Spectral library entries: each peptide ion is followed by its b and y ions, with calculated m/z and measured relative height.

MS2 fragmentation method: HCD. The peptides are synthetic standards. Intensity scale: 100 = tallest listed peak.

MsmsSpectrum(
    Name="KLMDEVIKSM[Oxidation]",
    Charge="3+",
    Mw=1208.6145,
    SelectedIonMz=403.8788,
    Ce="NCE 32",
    m_z=[166.053,242.186,247.636,253.085,373.227,381.180,488.254,494.264,593.333,617.296],
    i=[34,38,6,87,24,83,41,100,12,42],
    assignment=["y1","b2","y4^2+","y2","b3","y3","b4","y4","y5","b5"]
)

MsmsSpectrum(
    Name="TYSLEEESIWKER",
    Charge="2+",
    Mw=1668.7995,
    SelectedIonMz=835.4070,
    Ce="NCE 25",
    m_z=[175.119,265.118,304.162,352.150,432.257,465.234,538.772,594.277,603.293,618.336,659.836,703.352,723.320,731.420,784.883,818.452,852.362,939.394,947.495,1052.478,1076.537,1205.580,1238.558,1318.664,1405.696,1495.695],
    i=[16,30,14,25,20,4,3,9,8,34,22,100,5,11,15,31,4,2,30,2,39,43,2,15,33,6],
    assignment=["y1","b2","y2","b3","y3","b4","y8^2+","b5","y9^2+","y4","y10^2+","y11^2+","b6","y5","y12^2+","y6","b7","b8","y7","b9","y8","y9","b10","y10","y11","b12"]
)

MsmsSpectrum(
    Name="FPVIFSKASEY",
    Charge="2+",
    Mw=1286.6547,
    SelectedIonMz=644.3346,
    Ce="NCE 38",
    m_z=[182.081,245.128,311.124,344.197,398.156,457.281,469.193,489.276,570.800,597.288,604.349,684.320,831.388,944.472,1043.541,1140.594],
    i=[24,100,3,46,3,22,2,3,5,29,3,39,47,42,14,2],
    assignment=["y1","b2","y2","b3","y3","b4","y4","b9^2+","y10^2+","y5","b5","y6","y7","y8","y9","y10"]
)

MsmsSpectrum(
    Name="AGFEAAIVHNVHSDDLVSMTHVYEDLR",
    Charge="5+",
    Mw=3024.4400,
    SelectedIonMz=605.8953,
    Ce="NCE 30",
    m_z=[129.066,175.119,276.134,288.203,403.230,405.177,466.235,476.214,516.759,521.911,532.273,547.251,582.279,625.795,639.632,675.330,695.336,710.669,731.872,756.355,782.363,789.378,789.385,794.404,827.073,838.905,846.898,850.752,874.431,875.080,890.415,917.445,931.463,958.944,1008.478,1032.511,1065.500,1163.551,1250.583],
    i=[14,8,6,100,4,5,10,6,5,1,6,1,1,17,4,8,36,3,3,18,5,21,21,23,8,2,3,7,9,10,8,5,13,7,4,8,5,2,7],
    assignment=["b2","y1","b3","y2","y3","b4","y7^2+","b5","y8^2+","b15^3+","y4","b6","y9^2+","y10^2+","y16^3+","y11^2+","y5","y18^3+","y12^2+","y19^3+","b15^2+","y20^3+","y13^2+","y6","y21^3+","b16^2+","y14^2+","y22^3+","y23^3+","b24^3+","y15^2+","y24^3+","y7","y16^2+","y17^2+","y8","y18^2+","y9","y10"]
)

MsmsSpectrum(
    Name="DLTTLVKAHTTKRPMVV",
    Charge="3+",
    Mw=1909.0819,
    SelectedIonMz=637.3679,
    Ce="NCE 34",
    m_z=[118.086,217.155,229.118,330.166,445.248,466.273,534.803,544.298,570.321,601.349,634.369,655.377,683.903,729.444,733.428,740.445,781.954,790.969,830.492,841.493,842.498,847.475,931.539,1068.598,1139.635,1267.730],
    i=[11,3,61,12,7,4,13,3,12,9,42,100,41,11,5,33,7,46,20,61,29,4,24,21,19,6],
    assignment=["y1","y2","b2","b3","y4","y8^2+","y9^2+","b5","y10^2+","y5","y11^2+","b12^2+","y12^2+","y6","b13^2+","y13^2+","b14^2+","y14^2+","y7","y15^2+","b8","b15^2+","y8","y9","y10","y11"]
)

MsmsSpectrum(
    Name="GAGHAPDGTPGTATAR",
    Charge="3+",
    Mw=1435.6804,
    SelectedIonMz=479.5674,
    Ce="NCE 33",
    m_z=[129.066,175.119,323.146,337.185,347.204,394.183,418.241,519.289,576.310,663.284,673.363,764.332],
    i=[11,35,18,92,9,47,20,29,76,15,100,24],
    assignment=["b2","y1","b4","y7^2+","y3","b5","y4","y5","y6","b8","y7","b9"]
)

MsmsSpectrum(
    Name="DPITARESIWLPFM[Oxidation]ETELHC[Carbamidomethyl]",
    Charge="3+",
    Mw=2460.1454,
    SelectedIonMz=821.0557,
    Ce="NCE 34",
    m_z=[179.048,213.087,316.107,326.171,427.219,429.191,435.719,468.184,492.261,541.718,558.234,585.301,590.244,641.843,646.786,654.357,659.282,783.400,788.324,870.432,935.360,983.516,1082.428,1169.595,1173.567,1179.481,1282.679,1292.565],
    i=[48,10,63,7,5,22,11,3,4,9,32,17,68,5,4,3,19,5,16,16,23,100,16,69,4,58,47,5],
    assignment=["y1","b2","y2","b3","b4","y3","b8^2+","y7^2+","b9^2+","y8^2+","y4","b10^2+","y9^2+","b11^2+","y10^2+","b6","y5","b7","y6","b8","y7","b9","y8","b10","y19^2+","y9","b11","y10"]
)

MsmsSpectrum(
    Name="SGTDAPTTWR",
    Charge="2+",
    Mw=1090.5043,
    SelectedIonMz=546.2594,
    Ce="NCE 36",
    m_z=[145.061,175.119,246.108,330.677,361.135,361.198,366.195,432.173,462.246,563.294,660.346,731.383,846.410,947.458,1004.480],
    i=[9,8,6,11,4,4,1,2,6,11,100,34,20,3,1],
    assignment=["b2","y1","b3","y5^2+","b4","y2","y6^2+","b5","y3","y4","y5","y6","y7","y8","y9"]
)

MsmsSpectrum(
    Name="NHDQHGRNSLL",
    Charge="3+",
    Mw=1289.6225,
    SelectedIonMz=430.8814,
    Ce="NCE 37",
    m_z=[132.102,252.109,367.136,423.192,480.213,495.195,523.729,659.383],
    i=[100,88,50,29,31,16,22,54],
    assignment=["y1","b2","b3","b7^2+","b8^2+","b4","b9^2+","y6"]
)

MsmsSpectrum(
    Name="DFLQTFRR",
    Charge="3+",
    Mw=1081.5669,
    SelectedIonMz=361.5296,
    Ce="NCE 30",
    m_z=[175.119,239.648,263.103,290.172,331.220,354.201,376.187,410.743,478.288,484.277,579.336,707.395],
    i=[19,1,5,6,1,41,3,100,2,7,6,2],
    assignment=["y1","y3^2+","b2","y4^2+","y2","y5^2+","b3","y6^2+","y3","y7^2+","y4","y5"]
)

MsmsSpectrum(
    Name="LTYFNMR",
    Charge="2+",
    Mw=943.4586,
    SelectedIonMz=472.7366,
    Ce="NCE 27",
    m_z=[175.119,215.139,284.139,306.159,365.671,378.202,416.195,420.202,567.271,730.334,831.382],
    i=[3,23,1,2,7,1,1,15,39,100,40],
    assignment=["y1","b2","y4^2+","y2","y5^2+","b3","y6^2+","y3","y4","y5","y6"]
)